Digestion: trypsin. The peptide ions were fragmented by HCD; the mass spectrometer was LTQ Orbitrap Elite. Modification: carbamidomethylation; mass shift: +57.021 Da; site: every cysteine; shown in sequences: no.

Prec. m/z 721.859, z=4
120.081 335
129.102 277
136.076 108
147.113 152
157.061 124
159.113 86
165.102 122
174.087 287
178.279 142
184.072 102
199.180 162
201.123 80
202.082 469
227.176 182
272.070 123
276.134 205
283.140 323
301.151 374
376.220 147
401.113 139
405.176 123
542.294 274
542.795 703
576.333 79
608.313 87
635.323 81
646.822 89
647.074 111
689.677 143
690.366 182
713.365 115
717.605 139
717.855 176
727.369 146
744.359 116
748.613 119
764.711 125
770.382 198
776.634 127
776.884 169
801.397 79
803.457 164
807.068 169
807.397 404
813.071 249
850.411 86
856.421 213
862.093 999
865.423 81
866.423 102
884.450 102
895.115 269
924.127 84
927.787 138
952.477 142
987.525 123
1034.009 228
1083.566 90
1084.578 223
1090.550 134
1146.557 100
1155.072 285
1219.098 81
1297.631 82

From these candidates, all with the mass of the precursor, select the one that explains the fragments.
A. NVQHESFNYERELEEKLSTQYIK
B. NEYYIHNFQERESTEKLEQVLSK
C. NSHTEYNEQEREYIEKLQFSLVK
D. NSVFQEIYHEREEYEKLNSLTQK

D

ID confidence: firm, 99%
Interpreted peaks:
y20^3+ 862.093
b2 202.082
b3 301.151
immonium F 120.081
b3-18 283.140
a2 174.087
y18^2+ 1155.072
y1-18 129.102
y21^3+ 895.115
y19^3+ 813.071
y16^2+ 1034.009
FQ internal 276.134
y18^3+ 770.382
precursor-17^4+ iso1 717.855
y7 803.457
y1 147.113
y3 376.220
y17^3+ 727.369
y16^3+ 689.677
y15^2+ 952.477
precursor-17^4+ 717.605
y17^2+ 1090.550
FQE internal 405.176
y20^4+ iso1 647.074
immonium Y 136.076
b2-18 184.072
y18-17^2+ 1146.557
y20^4+ 646.822
y22^3+ 924.127
y15^3+ 635.323
y19^2+ 1219.098
SL internal 201.123
y5 576.333